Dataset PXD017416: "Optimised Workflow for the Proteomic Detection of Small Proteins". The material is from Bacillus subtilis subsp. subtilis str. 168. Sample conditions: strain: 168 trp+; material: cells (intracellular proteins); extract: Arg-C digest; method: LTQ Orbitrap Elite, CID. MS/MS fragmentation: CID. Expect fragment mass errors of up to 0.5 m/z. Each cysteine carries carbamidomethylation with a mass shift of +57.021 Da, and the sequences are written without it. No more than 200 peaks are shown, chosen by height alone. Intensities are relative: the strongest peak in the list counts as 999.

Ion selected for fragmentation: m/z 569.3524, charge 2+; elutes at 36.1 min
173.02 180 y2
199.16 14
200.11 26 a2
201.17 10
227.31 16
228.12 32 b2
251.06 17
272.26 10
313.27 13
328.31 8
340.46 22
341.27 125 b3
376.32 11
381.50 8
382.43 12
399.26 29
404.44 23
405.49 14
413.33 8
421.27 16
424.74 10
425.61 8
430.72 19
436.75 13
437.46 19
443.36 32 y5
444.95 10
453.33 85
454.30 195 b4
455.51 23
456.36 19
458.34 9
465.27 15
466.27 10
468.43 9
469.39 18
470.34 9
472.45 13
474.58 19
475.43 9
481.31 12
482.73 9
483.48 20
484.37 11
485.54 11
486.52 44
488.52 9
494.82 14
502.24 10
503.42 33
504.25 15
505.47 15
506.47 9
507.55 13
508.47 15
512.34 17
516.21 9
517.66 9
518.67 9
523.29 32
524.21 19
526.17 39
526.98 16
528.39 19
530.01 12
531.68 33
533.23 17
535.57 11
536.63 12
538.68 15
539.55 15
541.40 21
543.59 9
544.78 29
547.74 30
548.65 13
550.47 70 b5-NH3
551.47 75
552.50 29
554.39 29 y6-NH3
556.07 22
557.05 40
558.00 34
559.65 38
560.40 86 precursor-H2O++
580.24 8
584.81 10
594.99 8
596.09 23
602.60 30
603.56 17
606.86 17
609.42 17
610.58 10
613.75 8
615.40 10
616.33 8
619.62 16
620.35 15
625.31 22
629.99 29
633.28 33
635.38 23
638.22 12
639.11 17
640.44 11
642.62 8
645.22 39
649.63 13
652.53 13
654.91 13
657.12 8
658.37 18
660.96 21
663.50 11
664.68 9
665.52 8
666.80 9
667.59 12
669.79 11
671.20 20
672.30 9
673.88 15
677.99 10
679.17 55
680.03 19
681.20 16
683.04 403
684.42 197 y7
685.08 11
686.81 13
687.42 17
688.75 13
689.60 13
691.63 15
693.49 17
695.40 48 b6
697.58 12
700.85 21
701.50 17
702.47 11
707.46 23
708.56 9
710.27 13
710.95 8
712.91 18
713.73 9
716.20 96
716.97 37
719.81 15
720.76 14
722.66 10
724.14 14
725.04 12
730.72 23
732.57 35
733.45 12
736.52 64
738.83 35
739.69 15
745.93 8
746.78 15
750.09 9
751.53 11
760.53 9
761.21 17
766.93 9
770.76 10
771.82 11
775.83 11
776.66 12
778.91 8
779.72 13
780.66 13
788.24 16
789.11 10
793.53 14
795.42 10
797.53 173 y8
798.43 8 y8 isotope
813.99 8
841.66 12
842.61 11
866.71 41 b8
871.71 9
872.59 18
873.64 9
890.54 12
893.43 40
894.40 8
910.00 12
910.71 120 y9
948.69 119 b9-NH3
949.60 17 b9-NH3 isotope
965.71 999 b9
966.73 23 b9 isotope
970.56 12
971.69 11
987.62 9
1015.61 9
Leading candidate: NLLLIKGNVPG
Estimated probability: 0.99
Other candidates: none in contention
Modified residues: none
Calculated mass: 1136.6917 Da
Precursor error: -1.3 ppm
Matched intensity: 42%
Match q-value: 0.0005
Protein: Large ribosomal subunit protein uL3 (rplC, P42920)
Location: 184-194
Observed mass: 1136.690 Da
Specificity: one end was not made by the enzyme
Stretches of unproven order: N1-L2, I5-K6, G7-N8, P10-G11